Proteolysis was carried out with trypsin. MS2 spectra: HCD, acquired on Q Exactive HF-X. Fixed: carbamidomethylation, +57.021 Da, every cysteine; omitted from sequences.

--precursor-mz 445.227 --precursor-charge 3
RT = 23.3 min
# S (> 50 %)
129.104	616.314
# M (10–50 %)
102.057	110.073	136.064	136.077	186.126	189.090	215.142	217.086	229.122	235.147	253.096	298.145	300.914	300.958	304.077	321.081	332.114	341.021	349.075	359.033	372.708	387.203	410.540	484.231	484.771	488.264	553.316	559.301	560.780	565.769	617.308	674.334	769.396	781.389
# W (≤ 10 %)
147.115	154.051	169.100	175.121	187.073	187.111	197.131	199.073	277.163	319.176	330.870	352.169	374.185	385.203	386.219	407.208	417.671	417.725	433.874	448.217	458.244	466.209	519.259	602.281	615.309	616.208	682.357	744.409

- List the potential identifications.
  {"NVHDVSESYRK": "99%"}

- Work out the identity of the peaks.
  imm. E = 102.057, imm. H = 110.073, y1-H2O = 129.104, imm. Y = 136.077, y1 = 147.115, a2 = 186.126, y4^2 = 277.163, y6^2 = 385.203, b4 = 466.209, y4 = 553.316, y9^2 = 560.780, y5 = 682.357, y6 = 769.396